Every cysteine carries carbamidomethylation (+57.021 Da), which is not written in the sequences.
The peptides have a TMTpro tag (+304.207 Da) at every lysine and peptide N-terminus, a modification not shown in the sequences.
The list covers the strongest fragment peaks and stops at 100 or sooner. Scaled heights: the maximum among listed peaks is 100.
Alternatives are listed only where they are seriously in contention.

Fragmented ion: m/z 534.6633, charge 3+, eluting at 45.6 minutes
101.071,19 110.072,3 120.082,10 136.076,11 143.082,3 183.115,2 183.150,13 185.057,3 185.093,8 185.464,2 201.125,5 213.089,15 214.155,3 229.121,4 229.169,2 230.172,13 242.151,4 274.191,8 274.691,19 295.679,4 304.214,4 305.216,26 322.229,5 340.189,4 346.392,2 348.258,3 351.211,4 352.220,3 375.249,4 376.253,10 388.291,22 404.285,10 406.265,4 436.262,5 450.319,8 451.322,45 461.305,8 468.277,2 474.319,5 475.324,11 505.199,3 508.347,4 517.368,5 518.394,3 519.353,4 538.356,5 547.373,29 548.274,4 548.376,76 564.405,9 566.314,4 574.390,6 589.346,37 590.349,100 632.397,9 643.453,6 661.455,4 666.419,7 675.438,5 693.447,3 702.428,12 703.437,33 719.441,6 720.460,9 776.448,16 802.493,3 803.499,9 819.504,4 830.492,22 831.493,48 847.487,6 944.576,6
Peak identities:
451.322	y1
508.347	y2
406.265	b1
590.349	b3
703.437	b4
675.438	a4
120.082	F immonium
305.216	cleaved tag
Top hit: TSPLMFIGK
Confidence: 80%
Other candidates: -

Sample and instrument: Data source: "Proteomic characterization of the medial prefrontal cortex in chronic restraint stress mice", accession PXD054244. Sample origin: Mus musculus. Experimental condition: material: medial prefrontal cortex. Proteins were proteolysed with trypsin. Note that the instrument was Orbitrap Fusion Lumos.